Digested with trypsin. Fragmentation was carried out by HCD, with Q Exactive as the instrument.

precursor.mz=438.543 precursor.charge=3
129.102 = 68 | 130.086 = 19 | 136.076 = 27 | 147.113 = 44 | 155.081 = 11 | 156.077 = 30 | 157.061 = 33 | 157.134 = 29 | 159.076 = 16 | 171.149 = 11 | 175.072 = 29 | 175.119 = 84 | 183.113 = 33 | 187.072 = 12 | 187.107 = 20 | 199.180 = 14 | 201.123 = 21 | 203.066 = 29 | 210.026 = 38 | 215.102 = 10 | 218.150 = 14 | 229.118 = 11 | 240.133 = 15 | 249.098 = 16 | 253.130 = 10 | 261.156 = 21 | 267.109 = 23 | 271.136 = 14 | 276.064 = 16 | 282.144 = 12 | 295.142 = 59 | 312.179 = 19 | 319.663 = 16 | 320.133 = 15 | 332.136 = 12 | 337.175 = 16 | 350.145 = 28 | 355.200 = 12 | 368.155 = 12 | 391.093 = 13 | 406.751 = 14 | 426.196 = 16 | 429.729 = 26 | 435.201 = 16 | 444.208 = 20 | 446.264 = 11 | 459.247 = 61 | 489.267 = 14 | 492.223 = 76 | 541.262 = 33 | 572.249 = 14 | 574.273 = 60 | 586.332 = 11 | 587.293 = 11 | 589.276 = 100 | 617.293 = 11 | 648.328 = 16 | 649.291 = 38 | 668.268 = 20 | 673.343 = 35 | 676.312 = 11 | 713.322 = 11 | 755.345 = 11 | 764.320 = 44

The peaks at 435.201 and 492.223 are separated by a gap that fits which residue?
gap=57.022; residue=glycine (G); residue mass=57.021

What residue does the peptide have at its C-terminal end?
R, that is, arginine.

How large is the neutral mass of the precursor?
Neutral mass = 3 × (m/z − 1.00728) = 1312.607 Da.

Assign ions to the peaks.
175.12 [y1 +R]; 435.20 [y3 +ME]; 492.22 [y4 +G]; 589.28 [y5 +P]; 295.14 [y5++]; 676.31 [y6 +S]; 187.07 [b2 +GE]; 444.21 [b4 +KE]; 541.26 [b5 +P]; 271.14 [b5++]; 319.66 [b6++ +P]; 572.25 [y5-NH3]; 755.35 [y7-H2O]; 426.20 [b4-H2O]; 159.08 [a2]; 282.14 [int. PPS]; 355.20 [int. KEP]

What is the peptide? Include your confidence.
{"GEKEPPSPGMER": "very strong"}

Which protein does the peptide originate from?
Ribosomal RNA processing protein 1 homolog A (RRP1, P56182), residues 377 to 388.